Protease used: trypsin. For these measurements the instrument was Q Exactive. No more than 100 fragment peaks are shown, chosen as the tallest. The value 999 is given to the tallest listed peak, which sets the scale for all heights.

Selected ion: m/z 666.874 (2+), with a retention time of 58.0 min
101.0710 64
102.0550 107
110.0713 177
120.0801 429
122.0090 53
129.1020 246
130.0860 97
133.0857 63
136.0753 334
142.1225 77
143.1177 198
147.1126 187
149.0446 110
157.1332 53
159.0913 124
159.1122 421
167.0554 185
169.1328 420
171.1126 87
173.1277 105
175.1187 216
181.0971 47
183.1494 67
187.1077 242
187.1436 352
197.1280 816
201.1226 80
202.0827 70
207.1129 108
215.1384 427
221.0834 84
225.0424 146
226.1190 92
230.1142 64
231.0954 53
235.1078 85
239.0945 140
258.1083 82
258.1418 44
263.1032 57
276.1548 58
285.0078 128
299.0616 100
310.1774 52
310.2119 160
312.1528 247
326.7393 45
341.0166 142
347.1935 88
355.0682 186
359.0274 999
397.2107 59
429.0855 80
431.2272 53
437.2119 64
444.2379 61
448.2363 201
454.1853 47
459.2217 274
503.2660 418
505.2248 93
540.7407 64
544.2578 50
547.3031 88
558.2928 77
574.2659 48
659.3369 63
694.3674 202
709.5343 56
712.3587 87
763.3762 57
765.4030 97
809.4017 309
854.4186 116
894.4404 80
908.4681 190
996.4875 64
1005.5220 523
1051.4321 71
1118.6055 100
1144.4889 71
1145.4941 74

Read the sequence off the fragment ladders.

The precursor appears at m/z 666.874 with charge 2+; its neutral mass is 1331.733 Da.

Series: y; read from: C-terminus; start: water plus a proton (19.018):
y1 147.1126: +128.0948 = K
y2 276.1548: +129.0422 = E
y3 347.1935: +71.0387 = A
y4 448.2363: +101.0428 = T
y5 547.3031: +99.0668 = V
y6 694.3674: +147.0643 = F
y7 809.4017: +115.0343 = D
y8 908.4681: +99.0664 = V
y9 1005.5220: +97.0539 = P
y10 1118.6055: +113.0835 = L/I
Intact peptide (MH+) less the final y ion: 214.14 = tentatively L/I + T, order unknown

Putting the steps together: {214.14}LPVDFVTAEK. This is not a full sequence. Read L as L or I.

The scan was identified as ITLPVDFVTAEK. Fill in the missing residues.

IT accounts for the 214.14 gap (calc. 214.132).
The peptide's calculated mass is 1331.734 Da.

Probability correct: 99%
What each peak is: 197.13 b2-H2O, 1005.52 y9, 120.08 F immonium, 215.14 b2, 503.27 y9++, 187.14 a2, 809.40 y7, 459.22 internal PVDF, 312.15 internal PVD, 129.10 y1-H2O, 694.37 y6, 448.24 y4, 908.47 y8, 147.11 y1, 310.21 b3-H2O, 102.06 E immonium, 1118.61 y10, 130.09 y1-NH3, 547.30 y5, 347.19 y3, 558.29 internal PVDFV, 659.34 internal PVDFVT, 276.15 y2, 258.14 y2-H2O